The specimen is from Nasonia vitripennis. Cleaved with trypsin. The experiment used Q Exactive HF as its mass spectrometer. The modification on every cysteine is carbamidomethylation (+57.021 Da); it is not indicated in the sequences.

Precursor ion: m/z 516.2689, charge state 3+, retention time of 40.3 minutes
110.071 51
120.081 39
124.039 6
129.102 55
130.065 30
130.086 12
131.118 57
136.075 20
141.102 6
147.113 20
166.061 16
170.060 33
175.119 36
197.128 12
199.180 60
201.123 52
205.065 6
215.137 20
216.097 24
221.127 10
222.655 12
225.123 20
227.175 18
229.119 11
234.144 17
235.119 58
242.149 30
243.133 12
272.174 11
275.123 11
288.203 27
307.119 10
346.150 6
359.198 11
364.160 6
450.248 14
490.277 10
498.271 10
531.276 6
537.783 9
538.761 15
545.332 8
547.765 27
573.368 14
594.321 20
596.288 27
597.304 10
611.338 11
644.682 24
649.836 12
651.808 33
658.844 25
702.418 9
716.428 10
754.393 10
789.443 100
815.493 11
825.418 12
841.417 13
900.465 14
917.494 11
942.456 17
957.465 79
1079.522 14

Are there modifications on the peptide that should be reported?
Nope.

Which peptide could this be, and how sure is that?
  IIEPHPNTYTFSK - 99%

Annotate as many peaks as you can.
110.071 = imm(H), 120.081 = imm(F), 129.102 = y1-H2O, 130.086 = y1-NH3, 136.075 = imm(Y), 147.113 = y1, 199.180 = a2, 227.175 = b2, 234.144 = y2, 346.150 = internal-EPH-H2O, 364.160 = internal-EPH, 538.761 = y9-H2O^2, 547.765 = y9^2, 596.288 = y10^2, 651.808 = y11-H2O^2, 957.465 = y8

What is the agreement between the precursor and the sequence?
The computed m/z is 516.2682; the error is therefore +1.4 ppm.

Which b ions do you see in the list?
b2.

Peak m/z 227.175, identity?
m/z 227.175 = b2; the first 2 residues (II), charge 1+.

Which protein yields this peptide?
Fatty acyl-CoA reductase (A0A7M7Q7G7), residues 198 to 210; the same sequence is also encoded elsewhere (other genes: 2).